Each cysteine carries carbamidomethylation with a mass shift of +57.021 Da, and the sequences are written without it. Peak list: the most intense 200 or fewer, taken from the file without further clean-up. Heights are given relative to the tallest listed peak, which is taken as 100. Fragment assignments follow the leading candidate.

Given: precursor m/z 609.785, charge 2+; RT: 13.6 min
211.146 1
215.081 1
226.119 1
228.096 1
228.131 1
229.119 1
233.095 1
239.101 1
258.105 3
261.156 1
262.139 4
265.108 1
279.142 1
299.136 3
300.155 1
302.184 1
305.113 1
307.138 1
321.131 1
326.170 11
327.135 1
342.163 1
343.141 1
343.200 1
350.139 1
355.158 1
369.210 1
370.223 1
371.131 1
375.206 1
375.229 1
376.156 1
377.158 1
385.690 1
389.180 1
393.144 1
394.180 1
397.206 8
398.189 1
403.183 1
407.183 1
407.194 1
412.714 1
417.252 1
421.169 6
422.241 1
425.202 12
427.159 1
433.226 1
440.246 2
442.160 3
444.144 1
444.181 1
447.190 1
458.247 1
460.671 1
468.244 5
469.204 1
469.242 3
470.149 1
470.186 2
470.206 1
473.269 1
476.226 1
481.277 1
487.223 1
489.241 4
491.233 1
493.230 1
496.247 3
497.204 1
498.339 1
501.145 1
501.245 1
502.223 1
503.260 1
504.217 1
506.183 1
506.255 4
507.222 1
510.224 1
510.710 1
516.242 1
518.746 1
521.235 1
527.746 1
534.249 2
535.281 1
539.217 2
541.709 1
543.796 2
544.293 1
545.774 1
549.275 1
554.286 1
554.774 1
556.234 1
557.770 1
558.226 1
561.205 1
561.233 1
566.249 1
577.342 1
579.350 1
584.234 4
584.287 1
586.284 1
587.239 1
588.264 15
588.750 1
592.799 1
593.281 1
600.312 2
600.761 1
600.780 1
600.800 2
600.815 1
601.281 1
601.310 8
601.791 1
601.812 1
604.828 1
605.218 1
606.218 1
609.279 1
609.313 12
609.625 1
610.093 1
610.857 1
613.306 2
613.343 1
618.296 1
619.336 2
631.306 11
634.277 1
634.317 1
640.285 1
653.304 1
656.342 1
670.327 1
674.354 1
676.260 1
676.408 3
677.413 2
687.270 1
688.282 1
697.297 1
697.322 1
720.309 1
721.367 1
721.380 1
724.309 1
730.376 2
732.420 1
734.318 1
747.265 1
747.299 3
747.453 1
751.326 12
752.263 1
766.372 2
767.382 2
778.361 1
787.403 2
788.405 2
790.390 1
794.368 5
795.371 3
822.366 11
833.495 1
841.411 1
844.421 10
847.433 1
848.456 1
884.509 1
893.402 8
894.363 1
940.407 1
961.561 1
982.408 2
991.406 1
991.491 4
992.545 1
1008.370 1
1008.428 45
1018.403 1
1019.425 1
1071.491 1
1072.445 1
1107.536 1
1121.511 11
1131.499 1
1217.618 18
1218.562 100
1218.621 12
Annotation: y2 +DK 262.139, y3 +Y 425.202, y4 +Y 588.264, y5 +Y 751.326, y6 +A 822.366, y7 +A 893.402, y8 +D 1008.428, y9 +I 1121.511, b2 +PI 211.146, b3 +D 326.170, b4 +A 397.206, b5 +A 468.244, b6 +Y 631.306, b7 +Y 794.368, y3-H2O 407.194, y8-NH3 991.406, a4 369.210, a5 440.246, a7 766.372, prec-H2O++ 600.780, prec 1218.562, int ID 229.119, int DAA 258.105, int YY-CO 299.136, int IDA 300.155, int YY 327.135, int DAAY 421.169, int YYD 442.160, int AAYY 469.204, int AYYY 561.233, int YYYD 605.218, prec-H2O++ iso1 601.281, int YYYD iso1 606.218, b7 iso1 795.371
Possible peptides:
  PIDAAYYYDK: 99%
Mods: none
Molecular formula: C58H79N11O18
Bond coverage: 8 of 9
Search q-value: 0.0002
Source protein: Isoleucine--tRNA ligase (ileS, B2UM84)
Protein's organism: Akkermansia muciniphila
Order not shown by the fragments: D9-K10

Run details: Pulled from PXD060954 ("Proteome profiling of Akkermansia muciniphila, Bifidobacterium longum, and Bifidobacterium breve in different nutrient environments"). The origin of the sample is Akkermansia muciniphila ATCC BAA-835. Sample details: strain: ATCC BAA-835; treatment: monoculture; medium: BHI base medium; material: cell pellet; time: 24 h. Protease for the digest: trypsin. MS/MS acquired on timsTOF Pro.